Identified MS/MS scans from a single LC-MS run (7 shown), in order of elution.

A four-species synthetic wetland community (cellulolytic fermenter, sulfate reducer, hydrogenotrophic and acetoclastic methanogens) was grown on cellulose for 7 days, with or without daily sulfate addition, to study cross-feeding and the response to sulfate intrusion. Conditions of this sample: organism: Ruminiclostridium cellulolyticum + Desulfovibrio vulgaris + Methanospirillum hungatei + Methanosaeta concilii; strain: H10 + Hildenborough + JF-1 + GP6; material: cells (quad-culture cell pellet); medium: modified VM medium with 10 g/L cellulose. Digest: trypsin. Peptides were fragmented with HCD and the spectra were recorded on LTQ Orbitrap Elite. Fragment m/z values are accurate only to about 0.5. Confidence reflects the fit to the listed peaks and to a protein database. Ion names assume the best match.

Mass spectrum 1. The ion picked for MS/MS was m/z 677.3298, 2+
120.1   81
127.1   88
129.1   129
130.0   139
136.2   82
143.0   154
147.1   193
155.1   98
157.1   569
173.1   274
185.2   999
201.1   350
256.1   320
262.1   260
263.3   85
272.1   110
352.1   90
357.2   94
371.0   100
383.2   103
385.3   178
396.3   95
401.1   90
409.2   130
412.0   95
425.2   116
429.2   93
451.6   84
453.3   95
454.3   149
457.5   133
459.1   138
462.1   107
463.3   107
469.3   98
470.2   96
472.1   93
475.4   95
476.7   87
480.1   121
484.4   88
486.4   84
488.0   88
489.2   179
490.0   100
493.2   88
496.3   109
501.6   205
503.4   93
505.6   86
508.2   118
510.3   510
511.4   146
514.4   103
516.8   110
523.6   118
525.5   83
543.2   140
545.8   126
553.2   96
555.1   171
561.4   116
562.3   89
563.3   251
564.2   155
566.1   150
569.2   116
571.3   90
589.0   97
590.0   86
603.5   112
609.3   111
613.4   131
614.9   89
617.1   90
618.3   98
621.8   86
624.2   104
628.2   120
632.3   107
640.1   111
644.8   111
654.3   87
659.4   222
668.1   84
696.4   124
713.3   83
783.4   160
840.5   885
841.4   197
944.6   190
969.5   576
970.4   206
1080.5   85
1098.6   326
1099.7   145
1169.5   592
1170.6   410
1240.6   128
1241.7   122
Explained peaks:
- 147.1: y(1) +K
- 262.1: y(2) +D
- 409.2: y(3) +F
- 510.3: y(4) +T
- 609.3: y(5) +V
- 696.4: y(6) +S
- 783.4: y(7) +S
- 840.5: y(8) +G
- 969.5: y(9) +E
- 1098.6: y(10) +E
- 1169.5: y(11) +A
- 1240.6: y(12) +A
- 185.2: b(2) +LA
- 256.1: b(3) +A
- 385.3: b(4) +E
- 514.4: b(5) +E
- 571.3: b(6) +G
- 129.1: y(1)-H2O
- 493.2: y(4)-NH3
- 1080.5: y(10)-H2O
- 496.3: b(5)-H2O
- 553.2: b(6)-H2O
- 157.1: a(2)
- 120.1: imm F
- 511.4: y(4) isotope
- 841.4: y(8) isotope
- 970.4: y(9) isotope
- 1099.7: y(10) isotope
- 1170.6: y(11) isotope
- 1241.7: y(12) isotope
Suggested sequence: LAAEEGSSVTFDK (confidence 99%)
Modifications: none
Error: -0.7 ppm
Precursor neutral mass: 1352.645 Da

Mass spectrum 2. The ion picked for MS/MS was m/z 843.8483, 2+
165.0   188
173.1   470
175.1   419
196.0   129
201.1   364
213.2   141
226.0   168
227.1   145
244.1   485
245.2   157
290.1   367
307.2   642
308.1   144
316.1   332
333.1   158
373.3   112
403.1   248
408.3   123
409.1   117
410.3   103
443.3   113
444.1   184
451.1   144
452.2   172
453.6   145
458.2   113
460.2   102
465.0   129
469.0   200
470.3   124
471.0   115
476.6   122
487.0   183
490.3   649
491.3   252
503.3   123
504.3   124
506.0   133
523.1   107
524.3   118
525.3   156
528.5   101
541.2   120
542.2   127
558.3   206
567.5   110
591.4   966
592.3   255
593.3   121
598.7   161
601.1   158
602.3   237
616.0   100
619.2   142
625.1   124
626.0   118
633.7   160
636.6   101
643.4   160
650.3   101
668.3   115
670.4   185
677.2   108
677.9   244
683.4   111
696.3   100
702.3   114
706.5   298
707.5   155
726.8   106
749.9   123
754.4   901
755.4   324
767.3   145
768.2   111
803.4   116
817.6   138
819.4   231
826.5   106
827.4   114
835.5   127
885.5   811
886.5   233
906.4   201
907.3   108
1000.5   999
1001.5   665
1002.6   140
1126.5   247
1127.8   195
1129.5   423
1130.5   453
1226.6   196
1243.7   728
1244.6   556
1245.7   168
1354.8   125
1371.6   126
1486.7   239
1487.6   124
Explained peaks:
- 175.1: y(1) +R
- 290.1: y(2) +D
- 403.1: y(3) +I
- 490.3: y(4) +S
- 591.4: y(5) +T
- 754.4: y(6) +Y
- 885.5: y(7) +M
- 443.3: y(7)²⁺
- 1000.5: y(8) +D
- 1129.5: y(9) +E
- 1243.7: y(10) +N
- 1371.6: y(11) +Q
- 1486.7: y(12) +D
- 201.1: b(2) +AE
- 316.1: b(3) +D
- 444.1: b(4) +Q
- 558.3: b(5) +N
- 541.2: b(5)-NH3
- 173.1: a(2)
- 491.3: y(4) isotope
- 592.3: y(5) isotope
- 755.4: y(6) isotope
- 886.5: y(7) isotope
- 1001.5: y(8) isotope
- 1244.6: y(10) isotope
- 1487.6: y(12) isotope
Suggested sequence: AEDQNEDMYTSIDR (confidence 99%)
Modifications: none
Error: -1.1 ppm
Precursor neutral mass: 1685.682 Da

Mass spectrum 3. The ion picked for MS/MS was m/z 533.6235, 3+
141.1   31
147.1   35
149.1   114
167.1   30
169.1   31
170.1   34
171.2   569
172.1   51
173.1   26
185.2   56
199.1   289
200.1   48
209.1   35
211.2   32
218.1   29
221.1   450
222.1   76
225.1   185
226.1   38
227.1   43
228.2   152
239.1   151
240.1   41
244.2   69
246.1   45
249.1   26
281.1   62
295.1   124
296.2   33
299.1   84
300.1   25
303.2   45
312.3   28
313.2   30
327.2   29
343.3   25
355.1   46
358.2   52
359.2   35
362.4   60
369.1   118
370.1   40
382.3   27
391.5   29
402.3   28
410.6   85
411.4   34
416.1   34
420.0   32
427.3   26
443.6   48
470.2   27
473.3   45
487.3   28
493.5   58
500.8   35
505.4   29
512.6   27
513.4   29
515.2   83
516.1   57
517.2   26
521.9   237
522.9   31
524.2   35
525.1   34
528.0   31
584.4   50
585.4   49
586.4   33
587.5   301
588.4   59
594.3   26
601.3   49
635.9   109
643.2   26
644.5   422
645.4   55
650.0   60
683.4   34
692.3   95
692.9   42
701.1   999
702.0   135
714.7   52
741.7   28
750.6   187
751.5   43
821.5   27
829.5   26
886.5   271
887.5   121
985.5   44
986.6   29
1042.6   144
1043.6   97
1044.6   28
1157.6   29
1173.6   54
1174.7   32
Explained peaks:
- 147.1: y(1) +K
- 244.2: y(2) +P
- 358.2: y(3) +N
- 473.3: y(4) +D
- 601.3: y(5) +K
- 829.5: y(7) +EV
- 886.5: y(8) +G
- 985.5: y(9) +V
- 1042.6: y(10) +G
- 521.9: y(10)²⁺
- 1173.6: y(11) +M
- 587.5: y(11)²⁺
- 644.5: y(12)²⁺ +N
- 701.1: y(13)²⁺ +L
- 750.6: y(14)²⁺ +V
- 199.1: b(2) +VV
- 312.3: b(3) +L
- 171.2: a(2)
- 692.3: y(13)-H2O²⁺ or y(13)-NH3²⁺
- 887.5: y(8) isotope
- 986.6: y(9) isotope
- 1043.6: y(10) isotope
- 1174.7: y(11) isotope
Suggested sequence: VVLNMGVGEVKDNPK (confidence 99%)
Modifications: none
Error: -0.7 ppm
Precursor neutral mass: 1597.849 Da

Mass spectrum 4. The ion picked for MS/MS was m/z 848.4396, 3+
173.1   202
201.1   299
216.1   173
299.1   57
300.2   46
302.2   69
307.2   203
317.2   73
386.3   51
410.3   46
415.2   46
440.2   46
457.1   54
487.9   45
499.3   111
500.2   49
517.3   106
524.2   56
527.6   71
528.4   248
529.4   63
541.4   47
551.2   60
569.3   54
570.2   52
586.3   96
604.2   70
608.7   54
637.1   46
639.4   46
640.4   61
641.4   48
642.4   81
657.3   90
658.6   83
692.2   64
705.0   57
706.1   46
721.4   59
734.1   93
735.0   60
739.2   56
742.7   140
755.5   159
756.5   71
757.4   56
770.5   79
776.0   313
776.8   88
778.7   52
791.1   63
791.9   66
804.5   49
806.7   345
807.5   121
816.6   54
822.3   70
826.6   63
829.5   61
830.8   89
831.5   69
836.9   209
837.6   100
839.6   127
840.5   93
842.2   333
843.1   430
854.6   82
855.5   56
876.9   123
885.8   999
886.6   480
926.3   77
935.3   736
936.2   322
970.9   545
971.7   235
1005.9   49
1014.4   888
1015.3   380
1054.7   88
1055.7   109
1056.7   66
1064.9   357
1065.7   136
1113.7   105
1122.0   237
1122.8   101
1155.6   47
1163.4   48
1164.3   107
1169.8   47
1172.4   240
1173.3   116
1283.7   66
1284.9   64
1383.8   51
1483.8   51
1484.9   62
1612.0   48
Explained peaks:
- 216.1: y(3)²⁺ +QRK
- 528.4: y(4) +P
- 755.5: y(6) +NL
- 854.6: y(7) +V
- 1054.7: y(9) +SI
- 1169.8: y(10) +D
- 1283.7: y(11) +N
- 642.4: y(11)²⁺
- 692.2: y(12)²⁺ +V
- 1483.8: y(13) +T
- 742.7: y(13)²⁺
- 1612.0: y(15) +GA
- 806.7: y(15)²⁺
- 842.2: y(16)²⁺ +A
- 885.8: y(17)²⁺ +S
- 935.3: y(18)²⁺ +V
- 970.9: y(19)²⁺ +A
- 1014.4: y(20)²⁺ +S
- 1064.9: y(21)²⁺ +T
- 1122.0: y(22)²⁺ +N
- 1172.4: y(23)²⁺ +T
- 201.1: b(2) +AE
- 302.2: b(3) +T
- 517.3: b(5) +NT
- 604.2: b(6) +S
- 837.6: y(7)-NH3
- 1055.7: y(21)-H2O²⁺
- 499.3: b(5)-H2O
- 586.3: b(6)-H2O
- 657.3: b(7)-H2O
- 173.1: a(2)
- 529.4: y(4) isotope
- 756.5: y(6) isotope
- 855.5: y(7) isotope
- 1284.9: y(11) isotope
Suggested sequence: AETNTSAVSAGATVNDSIVNLPQRK (confidence 99%)
Modifications: none
Error: -0.7 ppm
Precursor neutral mass: 2542.297 Da

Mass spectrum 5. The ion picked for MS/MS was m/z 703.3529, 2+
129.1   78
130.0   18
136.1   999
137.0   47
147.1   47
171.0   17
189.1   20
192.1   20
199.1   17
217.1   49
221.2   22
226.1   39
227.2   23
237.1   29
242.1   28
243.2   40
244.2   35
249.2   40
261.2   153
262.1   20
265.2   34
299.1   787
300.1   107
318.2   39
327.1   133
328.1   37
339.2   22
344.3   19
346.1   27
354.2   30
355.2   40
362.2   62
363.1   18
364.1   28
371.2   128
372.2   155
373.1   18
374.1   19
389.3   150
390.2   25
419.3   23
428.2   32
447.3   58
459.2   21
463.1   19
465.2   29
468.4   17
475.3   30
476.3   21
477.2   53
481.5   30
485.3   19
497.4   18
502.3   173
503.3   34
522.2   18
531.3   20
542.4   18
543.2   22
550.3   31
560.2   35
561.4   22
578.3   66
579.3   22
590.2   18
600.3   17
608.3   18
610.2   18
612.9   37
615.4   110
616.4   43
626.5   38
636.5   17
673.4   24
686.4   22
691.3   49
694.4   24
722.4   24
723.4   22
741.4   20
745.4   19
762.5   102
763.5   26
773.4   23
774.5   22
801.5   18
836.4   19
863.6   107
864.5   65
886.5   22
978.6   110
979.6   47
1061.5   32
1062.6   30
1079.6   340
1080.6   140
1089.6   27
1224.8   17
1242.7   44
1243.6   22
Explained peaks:
- 147.1: y(1) +K
- 261.2: y(2) +N
- 389.3: y(3) +Q
- 502.3: y(4) +I
- 615.4: y(5) +L
- 762.5: y(6) +F
- 863.6: y(7) +T
- 978.6: y(8) +D
- 1079.6: y(9) +T
- 327.1: b(2) +YY
- 428.2: b(3) +T
- 543.2: b(4) +D
- 129.1: y(1)-H2O
- 243.2: y(2)-H2O
- 371.2: y(3)-H2O
- 372.2: y(3)-NH3
- 1061.5: y(9)-H2O
- 773.4: b(6)-H2O
- 886.5: b(7)-H2O
- 299.1: a(2)
- 694.4: precursor-H2O²⁺
- 373.1: y(3)-NH3 isotope
- 390.2: y(3) isotope
- 503.3: y(4) isotope
- 763.5: y(6) isotope
- 864.5: y(7) isotope
- 979.6: y(8) isotope
- 1080.6: y(9) isotope
Suggested sequence: YYTDTFLIQNK (confidence 99%)
Modifications: none
Error: -0.9 ppm
Precursor neutral mass: 1404.691 Da

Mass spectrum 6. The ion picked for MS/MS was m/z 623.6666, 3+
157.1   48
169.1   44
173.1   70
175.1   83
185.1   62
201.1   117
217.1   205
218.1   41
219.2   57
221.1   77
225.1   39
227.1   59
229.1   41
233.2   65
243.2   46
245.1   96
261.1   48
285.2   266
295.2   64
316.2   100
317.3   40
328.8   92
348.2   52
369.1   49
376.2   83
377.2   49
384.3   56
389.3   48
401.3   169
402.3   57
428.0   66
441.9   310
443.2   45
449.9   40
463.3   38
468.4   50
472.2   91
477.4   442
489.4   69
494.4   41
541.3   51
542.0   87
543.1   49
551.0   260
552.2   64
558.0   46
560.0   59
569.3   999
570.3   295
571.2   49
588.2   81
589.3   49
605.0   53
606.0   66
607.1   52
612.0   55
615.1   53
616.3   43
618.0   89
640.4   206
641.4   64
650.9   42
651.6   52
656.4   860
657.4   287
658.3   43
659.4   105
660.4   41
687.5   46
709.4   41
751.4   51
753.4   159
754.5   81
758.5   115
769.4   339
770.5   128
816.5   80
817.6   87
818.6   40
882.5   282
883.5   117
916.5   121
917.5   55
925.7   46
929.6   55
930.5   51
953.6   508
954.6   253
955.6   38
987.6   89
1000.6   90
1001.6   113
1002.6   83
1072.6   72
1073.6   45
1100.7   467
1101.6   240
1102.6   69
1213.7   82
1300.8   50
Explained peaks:
- 175.1: y(1) +R
- 401.3: y(3) +PE
- 201.1: y(3)²⁺
- 472.2: y(4) +A
- 569.3: y(5) +P
- 285.2: y(5)²⁺
- 656.4: y(6) +S
- 328.8: y(6)²⁺
- 769.4: y(7) +L
- 916.5: y(8) +F
- 987.6: y(9) +A
- 494.4: y(9)²⁺
- 541.3: b(5)
- 640.4: b(6) +V
- 753.4: b(7) +I
- 882.5: b(8) +E
- 441.9: b(8)²⁺
- 953.6: b(9) +A
- 477.4: b(9)²⁺
- 1100.7: b(10) +F
- 551.0: b(10)²⁺
- 1213.7: b(11) +L
- 1300.8: b(12) +S
- 650.9: b(12)²⁺
- 157.1: y(1)-H2O
- 751.4: y(7)-H2O
- 542.0: b(10)-H2O²⁺
- 618.0: precursor-H2O³⁺
- 402.3: y(3) isotope
- 570.3: y(5) isotope
- 641.4: b(6) isotope
- 657.4: y(6) isotope
- 754.5: b(7) isotope
- 770.5: y(7) isotope
- 883.5: b(8) isotope
- 917.5: y(8) isotope
- 954.6: b(9) isotope
- 1101.6: b(10) isotope
Suggested sequence: ASRPEVIEAFLSPAPER (confidence 99%)
Modifications: none
Error: -0.7 ppm
Precursor neutral mass: 1867.978 Da

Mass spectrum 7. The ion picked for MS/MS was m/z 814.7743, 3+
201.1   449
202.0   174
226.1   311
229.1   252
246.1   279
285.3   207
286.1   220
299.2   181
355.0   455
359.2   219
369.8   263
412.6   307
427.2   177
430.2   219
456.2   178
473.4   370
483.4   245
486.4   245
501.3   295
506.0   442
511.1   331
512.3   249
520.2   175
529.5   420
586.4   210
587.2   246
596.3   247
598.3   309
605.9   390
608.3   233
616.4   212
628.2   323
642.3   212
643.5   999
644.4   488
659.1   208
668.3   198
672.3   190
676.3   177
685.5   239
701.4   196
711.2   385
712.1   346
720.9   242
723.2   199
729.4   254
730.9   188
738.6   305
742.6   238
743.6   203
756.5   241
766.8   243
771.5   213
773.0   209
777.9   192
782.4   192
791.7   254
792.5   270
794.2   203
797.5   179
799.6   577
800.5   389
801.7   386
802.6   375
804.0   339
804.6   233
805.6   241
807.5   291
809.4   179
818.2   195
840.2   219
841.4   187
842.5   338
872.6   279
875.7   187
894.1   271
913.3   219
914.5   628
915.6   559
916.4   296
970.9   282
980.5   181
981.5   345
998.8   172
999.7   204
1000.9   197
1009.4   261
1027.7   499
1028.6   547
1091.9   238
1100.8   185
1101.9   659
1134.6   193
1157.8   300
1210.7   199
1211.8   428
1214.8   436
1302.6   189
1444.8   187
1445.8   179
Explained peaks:
- 246.1: y(2) +VK
- 473.4: y(4) +NI
- 586.4: y(5) +L
- 643.5: y(6) +G
- 742.6: y(7) +V
- 799.6: y(8) +G
- 914.5: y(9) +D
- 1027.7: y(10) +L
- 1444.8: y(15)
- 723.2: y(15)²⁺
- 229.1: b(2) +EV
- 529.5: b(5) +SNV
- 616.4: b(6) +S
- 729.4: b(7) +I
- 842.5: b(8) +I
- 201.1: a(2)
- 501.3: a(5)
- 701.4: a(7)
- 644.4: y(6) isotope
- 1445.8: y(15) isotope
Suggested sequence: EVSNVSIIGVGSSGELDGVGLNIVK (confidence 99%)
Modifications: none
Error: -0.1 ppm
Precursor neutral mass: 2441.301 Da